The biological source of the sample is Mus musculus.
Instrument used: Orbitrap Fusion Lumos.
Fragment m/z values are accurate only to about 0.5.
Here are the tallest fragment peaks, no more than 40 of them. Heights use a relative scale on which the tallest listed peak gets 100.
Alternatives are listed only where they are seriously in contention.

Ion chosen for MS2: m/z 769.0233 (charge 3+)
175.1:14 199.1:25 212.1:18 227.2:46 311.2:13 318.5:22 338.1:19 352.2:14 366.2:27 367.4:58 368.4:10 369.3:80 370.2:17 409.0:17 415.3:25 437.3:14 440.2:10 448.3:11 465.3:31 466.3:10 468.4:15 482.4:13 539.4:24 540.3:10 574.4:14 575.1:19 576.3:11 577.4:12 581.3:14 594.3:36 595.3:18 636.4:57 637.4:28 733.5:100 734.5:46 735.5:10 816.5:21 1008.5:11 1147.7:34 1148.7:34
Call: [Gln->pyro-Glu]-QEPEPGPNVEPSFT[Phospho]PPAVPPR
P(correct): 0.95
Modifications: cyclisation to pyroglutamate on the N-terminus and phosphorylation on T14
Calculated mass: 2304.0464 Da
Share of listed intensity explained: 65%
Protein: Microtubule-associated protein 1A (Map1a, Q9QYR6)
Position in protein: 2018-2038
Labelled peaks: 733.5 y7; 369.3 y3; 367.4 y7^2+; 636.4 y6; 734.5 y7 13C; 1148.7 y10; 1147.7 y11-H3PO4; 637.4 y6 13C; 539.4 y5; 816.5 y8-H3PO4; 575.1 y10^2+; 338.1 b3; 370.2 y3 13C; 409.0 y8-H3PO4^2+; 468.4 y4; 352.2 y3-NH3; 574.4 y11-H3PO4^2+; 175.1 y1; 311.2 b6^2+; 482.4 y9-H3PO4^2+; 1008.5 b19-H2O^2+; 540.3 y5 13C